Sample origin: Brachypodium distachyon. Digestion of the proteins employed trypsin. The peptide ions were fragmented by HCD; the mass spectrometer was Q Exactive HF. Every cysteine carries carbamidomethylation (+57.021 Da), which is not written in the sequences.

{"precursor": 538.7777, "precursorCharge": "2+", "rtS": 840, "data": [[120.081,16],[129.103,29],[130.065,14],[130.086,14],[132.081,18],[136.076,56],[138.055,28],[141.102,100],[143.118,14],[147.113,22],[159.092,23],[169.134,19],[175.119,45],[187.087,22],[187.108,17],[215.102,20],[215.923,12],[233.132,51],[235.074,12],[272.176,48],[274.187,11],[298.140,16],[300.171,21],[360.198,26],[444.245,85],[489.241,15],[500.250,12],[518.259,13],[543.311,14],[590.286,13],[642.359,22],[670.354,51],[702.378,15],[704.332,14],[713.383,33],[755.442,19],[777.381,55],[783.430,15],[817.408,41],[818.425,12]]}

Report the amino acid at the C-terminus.
Lysine [K].

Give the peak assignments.
y1 at 147.11; y4 at 444.25; y5 at 543.31; y7 at 777.38; b2 at 300.17; y1-H2O at 129.10; y1-NH3 at 130.09; y7-CH4SO at 713.38; a2 at 272.18; internal PAE at 298.14; imm W at 159.09

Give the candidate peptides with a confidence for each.
1. LWSM(ox)VPAEK	0.99

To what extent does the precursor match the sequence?
That is an error of +3.4 ppm, since the calculated m/z is 538.7759.

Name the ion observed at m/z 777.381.
m/z 777.381 = y7; the last 7 residues (SMVPAEK), charge 1+.

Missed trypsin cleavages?
None present.

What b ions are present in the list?
b2.